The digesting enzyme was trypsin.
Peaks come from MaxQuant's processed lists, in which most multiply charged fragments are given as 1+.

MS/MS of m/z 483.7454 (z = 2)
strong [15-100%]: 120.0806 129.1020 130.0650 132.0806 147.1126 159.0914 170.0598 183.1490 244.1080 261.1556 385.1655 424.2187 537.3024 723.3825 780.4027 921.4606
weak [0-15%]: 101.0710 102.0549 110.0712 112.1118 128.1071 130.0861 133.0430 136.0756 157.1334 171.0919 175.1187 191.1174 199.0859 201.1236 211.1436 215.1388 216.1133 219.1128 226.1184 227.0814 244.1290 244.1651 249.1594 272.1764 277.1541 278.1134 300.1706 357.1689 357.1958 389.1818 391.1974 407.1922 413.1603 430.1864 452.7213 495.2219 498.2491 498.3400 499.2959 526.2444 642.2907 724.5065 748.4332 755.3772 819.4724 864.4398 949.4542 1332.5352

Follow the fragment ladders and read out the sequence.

The 2+ precursor at m/z 483.7454 corresponds to a neutral mass of 965.476 Da.

The y series goes from the C-terminus, and its starting value is water plus a proton (19.018):
y1 147.1126: +128.0948 = K
y2 261.1556: +114.0430 = N
y3 424.2187: +163.0631 = Y
y4 537.3024: +113.0837 = L/I
y5 723.3825: +186.0801 = W
y6 780.4027: +57.0202 = G
From the last y ion to the whole peptide (MH+): 186.08 = W

Start at 1.007 (a proton) and follow the b series from the N-terminus:
b2 244.1080: +243.1007 = a gap that fits D + Q, or E + N, or G + W (order open)
b3 430.1864: +186.0784 = W

The matching peptide is WGWIYNK; 965.476 Da is its calculated mass. The mass differences alone cannot distinguish L from I.

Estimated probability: 99%
Fragment ions: 129.1020 y1-H2O; 130.0861 y1-NH3; 136.0756 Imm-Y; 147.1126 y1; 159.0914 Imm-W; 216.1133 a2; 244.1080 b2; 244.1290 y2-NH3; 249.1594 internal-IY-CO; 261.1556 y2; 272.1764 internal-WI-CO; 277.1541 internal-IY; 278.1134 internal-YN; 300.1706 internal-WI; 391.1974 internal-IYN; 407.1922 y3-NH3; 424.2187 y3; 430.1864 b3; 537.3024 y4; 723.3825 y5; 780.4027 y6